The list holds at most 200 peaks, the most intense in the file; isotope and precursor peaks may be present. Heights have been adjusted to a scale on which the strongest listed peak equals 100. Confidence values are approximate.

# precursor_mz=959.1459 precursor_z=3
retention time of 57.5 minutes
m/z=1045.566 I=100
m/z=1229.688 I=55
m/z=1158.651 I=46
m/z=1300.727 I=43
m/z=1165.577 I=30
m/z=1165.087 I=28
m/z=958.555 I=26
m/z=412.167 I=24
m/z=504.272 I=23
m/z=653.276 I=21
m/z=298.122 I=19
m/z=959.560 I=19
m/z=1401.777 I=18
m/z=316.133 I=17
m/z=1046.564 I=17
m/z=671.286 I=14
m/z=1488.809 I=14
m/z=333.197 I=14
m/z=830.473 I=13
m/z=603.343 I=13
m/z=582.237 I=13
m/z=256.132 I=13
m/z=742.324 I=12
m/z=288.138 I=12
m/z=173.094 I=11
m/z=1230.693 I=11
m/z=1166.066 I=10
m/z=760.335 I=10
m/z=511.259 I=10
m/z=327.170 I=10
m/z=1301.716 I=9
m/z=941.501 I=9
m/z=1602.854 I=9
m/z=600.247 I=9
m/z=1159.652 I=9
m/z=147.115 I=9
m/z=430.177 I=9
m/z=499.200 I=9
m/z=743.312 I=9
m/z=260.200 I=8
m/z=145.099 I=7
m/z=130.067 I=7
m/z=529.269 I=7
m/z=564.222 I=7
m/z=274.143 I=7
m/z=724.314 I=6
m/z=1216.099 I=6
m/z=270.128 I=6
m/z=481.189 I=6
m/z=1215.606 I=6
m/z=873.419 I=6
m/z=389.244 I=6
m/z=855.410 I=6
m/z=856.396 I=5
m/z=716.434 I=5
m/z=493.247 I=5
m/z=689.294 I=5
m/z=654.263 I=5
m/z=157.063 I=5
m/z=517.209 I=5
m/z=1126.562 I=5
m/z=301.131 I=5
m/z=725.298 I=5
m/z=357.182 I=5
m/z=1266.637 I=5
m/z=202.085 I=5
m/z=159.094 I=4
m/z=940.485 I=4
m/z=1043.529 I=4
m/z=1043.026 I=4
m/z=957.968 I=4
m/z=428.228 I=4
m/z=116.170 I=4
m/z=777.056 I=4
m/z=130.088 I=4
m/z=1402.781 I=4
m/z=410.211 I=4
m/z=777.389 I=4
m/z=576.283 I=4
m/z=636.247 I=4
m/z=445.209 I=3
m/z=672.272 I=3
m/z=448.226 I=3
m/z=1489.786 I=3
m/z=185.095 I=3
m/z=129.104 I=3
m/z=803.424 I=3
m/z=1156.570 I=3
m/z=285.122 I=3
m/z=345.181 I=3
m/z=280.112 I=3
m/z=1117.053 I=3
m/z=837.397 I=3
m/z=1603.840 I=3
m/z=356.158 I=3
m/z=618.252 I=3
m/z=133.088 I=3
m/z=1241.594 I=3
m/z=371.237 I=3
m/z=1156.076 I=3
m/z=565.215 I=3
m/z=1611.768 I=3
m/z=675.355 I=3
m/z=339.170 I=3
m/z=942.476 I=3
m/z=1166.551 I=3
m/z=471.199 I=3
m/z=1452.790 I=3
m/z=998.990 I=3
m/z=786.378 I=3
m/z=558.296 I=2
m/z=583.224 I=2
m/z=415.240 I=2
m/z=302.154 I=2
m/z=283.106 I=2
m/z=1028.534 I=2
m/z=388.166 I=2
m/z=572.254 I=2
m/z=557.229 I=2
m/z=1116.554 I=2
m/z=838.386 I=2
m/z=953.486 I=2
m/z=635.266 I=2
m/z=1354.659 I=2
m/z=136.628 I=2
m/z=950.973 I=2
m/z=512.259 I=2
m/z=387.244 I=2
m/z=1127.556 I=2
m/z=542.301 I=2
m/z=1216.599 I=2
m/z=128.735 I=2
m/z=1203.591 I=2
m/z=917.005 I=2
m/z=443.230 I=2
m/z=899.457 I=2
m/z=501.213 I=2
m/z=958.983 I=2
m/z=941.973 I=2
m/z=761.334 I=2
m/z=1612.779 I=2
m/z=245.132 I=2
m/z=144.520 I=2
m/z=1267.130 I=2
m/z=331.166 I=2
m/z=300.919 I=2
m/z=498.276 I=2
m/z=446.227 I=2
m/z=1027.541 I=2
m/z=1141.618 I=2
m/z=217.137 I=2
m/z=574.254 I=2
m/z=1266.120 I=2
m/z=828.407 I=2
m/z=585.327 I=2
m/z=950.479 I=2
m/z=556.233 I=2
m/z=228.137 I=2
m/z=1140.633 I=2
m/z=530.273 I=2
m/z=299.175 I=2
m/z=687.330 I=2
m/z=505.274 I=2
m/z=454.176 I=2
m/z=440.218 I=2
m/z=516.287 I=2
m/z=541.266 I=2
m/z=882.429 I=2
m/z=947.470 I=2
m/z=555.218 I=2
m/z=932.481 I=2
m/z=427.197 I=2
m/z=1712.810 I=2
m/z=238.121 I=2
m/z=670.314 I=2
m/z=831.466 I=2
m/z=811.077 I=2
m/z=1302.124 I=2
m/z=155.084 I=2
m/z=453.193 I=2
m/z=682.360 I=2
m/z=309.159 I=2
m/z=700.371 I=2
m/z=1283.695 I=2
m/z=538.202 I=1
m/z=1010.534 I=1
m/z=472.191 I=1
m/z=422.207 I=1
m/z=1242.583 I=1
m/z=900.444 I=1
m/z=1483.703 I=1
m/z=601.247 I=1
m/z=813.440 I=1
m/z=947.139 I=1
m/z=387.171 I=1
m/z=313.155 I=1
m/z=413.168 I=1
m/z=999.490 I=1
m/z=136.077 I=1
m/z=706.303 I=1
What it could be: {"TATATTPFGLTTTGAELDWHQVQDWK": "99%"}
Modifications: none
Matched intensity: 17%
Backbone bonds with an ion: 20 of 25
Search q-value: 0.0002
Protein: Dihydrolipoyl dehydrogenase (lpdA, A0A9Q3SX61)
Location: 67-92
Protein's organism: Leuconostoc gasicomitatum
Measured neutral mass: 2874.416 Da
Matched peaks:
* 1165.087 = y20^2
* 333.197 = y2
* 256.132 = b3-18
* 173.094 = b2
* 327.170 = b4-18
* 147.115 = y1
* 145.099 = a2
* 529.269 = b6-18
* 274.143 = b3
* 1216.099 = y21^2 isotope
* 1215.606 = y21^2
* 1126.562 = y8
* 159.094 = W immonium
* 940.485 = y7
* 1043.529 = y18^2 isotope
* 1043.026 = y18^2
* 130.088 = y1-17
* 576.283 = y4
* 448.226 = y3
* 129.104 = y1-18
* 803.424 = y6
* 1156.570 = y20-18^2 isotope
* 345.181 = b4
* 1117.053 = y19^2 isotope
* 1241.594 = y9
* 1156.076 = y20-18^2
* 1611.768 = y13
* 675.355 = y5
* 786.378 = y6-17
* 1116.554 = y19^2
* 1354.659 = y10
* 1127.556 = y8 isotope
* 1216.599 = y21^2 2nd isotope
* 1612.779 = y13 isotope
* 446.227 = b5
* 1266.120 = y22^2
* 530.273 = b6-18 isotope
* 1712.810 = y14
* 155.084 = b2-18
* 1483.703 = y11

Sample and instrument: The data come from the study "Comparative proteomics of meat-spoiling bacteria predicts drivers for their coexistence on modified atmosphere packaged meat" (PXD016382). Sample conditions: material: bacterial cells; medium: meat simulation medium; time: exponential growth phase. Digestion enzyme: trypsin. Note that the data were acquired on Q Exactive HF-X with HCD fragmentation.